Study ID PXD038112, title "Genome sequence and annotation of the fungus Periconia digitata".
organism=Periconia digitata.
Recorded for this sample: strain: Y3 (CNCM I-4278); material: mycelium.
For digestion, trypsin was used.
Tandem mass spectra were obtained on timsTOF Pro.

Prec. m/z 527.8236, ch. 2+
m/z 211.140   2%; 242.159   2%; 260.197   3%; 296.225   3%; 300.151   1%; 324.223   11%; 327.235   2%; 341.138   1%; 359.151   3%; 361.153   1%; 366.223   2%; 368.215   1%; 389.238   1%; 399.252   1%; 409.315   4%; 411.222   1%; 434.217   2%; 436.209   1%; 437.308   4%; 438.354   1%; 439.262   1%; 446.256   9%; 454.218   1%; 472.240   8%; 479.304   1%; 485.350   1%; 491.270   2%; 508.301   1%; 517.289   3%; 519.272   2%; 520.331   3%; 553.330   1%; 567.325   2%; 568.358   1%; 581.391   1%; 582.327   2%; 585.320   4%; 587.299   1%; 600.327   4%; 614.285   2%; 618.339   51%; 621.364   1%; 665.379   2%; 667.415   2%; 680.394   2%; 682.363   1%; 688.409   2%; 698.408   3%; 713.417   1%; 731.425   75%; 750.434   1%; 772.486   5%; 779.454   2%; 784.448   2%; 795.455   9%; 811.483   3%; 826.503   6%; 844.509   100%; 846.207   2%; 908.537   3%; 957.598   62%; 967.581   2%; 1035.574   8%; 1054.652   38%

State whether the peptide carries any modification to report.
Modifications to report: none.

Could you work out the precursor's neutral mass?
Neutral mass = 2 × (m/z − 1.00728) = 1053.633 Da.

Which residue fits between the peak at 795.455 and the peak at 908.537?
Subtraction gives 113.082, which matches the residue mass of leucine or isoleucine (L/I) (113.084).

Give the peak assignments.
{"y(8)+": 844.509, "y(7)+": 731.425, "y(9)+": 957.598, "y(6)+": 618.339, "b(3)+": 324.223, "b(8)+": 795.455, "y(4)+": 446.256, "y(8)-H2O+": 826.503, "a(4)+": 409.315, "y(6)-H2O+": 600.327, "b(4)+": 437.308, "y(2)+": 260.197, "internal TAGE": 359.151, "y(5)+": 517.289, "b(9)+": 908.537, "y(7)++": 366.223, "b(2)+": 211.140, "internal GEL": 300.151, "y(7)-H2O+": 713.417, "y(3)+": 389.238, "y(9)++": 479.304}

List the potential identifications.
PLLLTAGELK
Confidence in the match: 0.99
Lower-ranked matches: n/a

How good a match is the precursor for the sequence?
We calculate m/z 527.8290, so the error is -10.2 ppm.

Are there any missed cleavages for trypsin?
Missed sites: 0.